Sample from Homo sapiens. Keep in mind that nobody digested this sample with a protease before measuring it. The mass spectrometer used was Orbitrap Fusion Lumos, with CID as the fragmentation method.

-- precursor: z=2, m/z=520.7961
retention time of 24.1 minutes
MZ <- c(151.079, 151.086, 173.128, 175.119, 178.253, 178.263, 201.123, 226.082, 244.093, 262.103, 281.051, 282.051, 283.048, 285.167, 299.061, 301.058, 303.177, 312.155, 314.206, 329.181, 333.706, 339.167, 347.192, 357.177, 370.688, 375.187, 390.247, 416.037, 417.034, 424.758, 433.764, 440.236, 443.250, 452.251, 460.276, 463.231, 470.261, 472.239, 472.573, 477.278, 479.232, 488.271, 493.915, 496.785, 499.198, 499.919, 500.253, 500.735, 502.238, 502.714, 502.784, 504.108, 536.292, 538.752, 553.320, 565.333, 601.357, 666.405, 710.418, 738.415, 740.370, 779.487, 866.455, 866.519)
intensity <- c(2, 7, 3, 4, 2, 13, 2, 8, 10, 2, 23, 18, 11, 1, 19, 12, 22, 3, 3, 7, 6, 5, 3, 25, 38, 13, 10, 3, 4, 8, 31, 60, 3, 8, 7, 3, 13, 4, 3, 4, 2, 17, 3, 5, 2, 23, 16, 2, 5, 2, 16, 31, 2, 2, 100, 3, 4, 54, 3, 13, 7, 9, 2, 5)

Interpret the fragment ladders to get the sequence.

The precursor sits at m/z 520.7961 with charge 2+, so the neutral mass is 1039.578 Da.

The y ions, taken from the C-terminus, build up from water plus a proton (19.018):
y1 175.119: +156.101 = R
y2 303.177: +128.058 = Q
y3 440.236: +137.059 = H
y4 553.320: +113.084 = L/I
y5 666.405: +113.085 = L/I
y6 779.487: +113.082 = L/I
y7 866.519: +87.032 = S
What is left from the last y ion to MH+: 174.07 = a gap that may be A + C, or S + S (this step gives no order)

b series from the N-terminal end, starting value H+ (1.007):
b? 262.103: +261.096 = a gap that may be F + N, or M(+15.99) + N (this step gives no order)
b? 375.187: +113.084 = L/I
b? 488.271: +113.084 = L/I
b? 601.357: +113.086 = L/I
b? 738.415: +137.058 = H
How far from the last b ion to MH+ minus water? 284.16 = a gap that may be Q + R (this step gives no order)

Reading, N- to C-terminus: [174.07]SLLLHQR (unresolved stretches are given as masses). Mass does not tell L from I, so L stands for either.

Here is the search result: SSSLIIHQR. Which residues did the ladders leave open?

SS weighs 174.064, for the gap of 174.07.
Peptide mass: 1039.577 Da (calculated).

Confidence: very high
Peak labels:
553.32 → y4
440.24 → y3
666.41 → y5
433.76 → y7++
357.18 → b4-H2O
303.18 → y2
488.27 → b5
738.42 → b7
375.19 → b4
470.26 → b5-H2O
390.25 → y6++
244.09 → b3-H2O
779.49 → y6
424.76 → y7-H2O++
460.28 → a5
333.71 → y5++
866.52 → y7
477.28 → y8++
175.12 → y1
601.36 → b6
314.21 → internal SLI
347.19 → a4
710.42 → a7
173.13 → internal SL-CO
262.10 → b3
536.29 → y4-NH3
201.12 → internal SL
285.17 → y2-H2O